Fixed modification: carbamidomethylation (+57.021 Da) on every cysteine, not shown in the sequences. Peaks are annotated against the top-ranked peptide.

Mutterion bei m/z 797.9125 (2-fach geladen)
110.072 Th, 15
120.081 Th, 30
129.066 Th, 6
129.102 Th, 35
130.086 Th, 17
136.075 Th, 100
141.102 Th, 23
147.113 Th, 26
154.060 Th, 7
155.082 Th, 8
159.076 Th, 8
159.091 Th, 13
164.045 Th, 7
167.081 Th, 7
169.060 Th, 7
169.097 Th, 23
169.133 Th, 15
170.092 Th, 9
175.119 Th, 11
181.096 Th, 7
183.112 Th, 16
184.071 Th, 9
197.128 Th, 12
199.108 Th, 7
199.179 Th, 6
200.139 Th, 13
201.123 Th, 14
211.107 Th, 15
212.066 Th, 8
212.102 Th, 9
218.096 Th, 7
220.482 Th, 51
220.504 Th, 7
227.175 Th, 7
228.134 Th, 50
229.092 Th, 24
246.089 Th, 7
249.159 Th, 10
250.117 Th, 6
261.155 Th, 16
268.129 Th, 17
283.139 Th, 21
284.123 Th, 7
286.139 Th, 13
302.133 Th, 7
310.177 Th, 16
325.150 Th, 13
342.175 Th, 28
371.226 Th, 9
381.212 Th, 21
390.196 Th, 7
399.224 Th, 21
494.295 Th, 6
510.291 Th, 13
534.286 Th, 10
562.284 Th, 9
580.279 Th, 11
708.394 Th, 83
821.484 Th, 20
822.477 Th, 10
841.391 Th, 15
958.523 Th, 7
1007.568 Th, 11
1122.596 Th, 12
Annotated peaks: y1-H2O = 129.102; y1-NH3 = 130.086; imm. Y = 136.075; y1 = 147.113; a2 = 200.139; b2-NH3 = 211.107; b2 = 228.134; int. PTS-H2O = 268.129; int. DSV-H2O = 284.123; int. PTS = 286.139; int. DSV = 302.133; y2 = 310.177; b3-NH3 = 325.150; b3 = 342.175; int. LPTS = 399.224; y4 = 510.291; int. PTSLY = 562.284; y6 = 708.394; y7 = 821.484; y9 = 1007.568; y10 = 1122.596
Best hit: INNMDSVLPTSLYK (99%)
Modifications: none
Monoisotopic mass: 1593.8072 Da
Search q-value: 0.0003
Precursor neutral mass: 1593.810 Da

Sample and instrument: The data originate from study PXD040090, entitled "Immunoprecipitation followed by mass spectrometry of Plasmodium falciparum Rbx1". The sample was taken from Plasmodium falciparum 3D7. Sample details: genotype: episomal PfRbx1-myc expression; treatment: Myc-Trap immunoprecipitation; extract: anti-Myc immunoprecipitate eluate. Proteolysis was carried out with trypsin. The mass spectrometer used was Q Exactive HF, with HCD as the fragmentation method.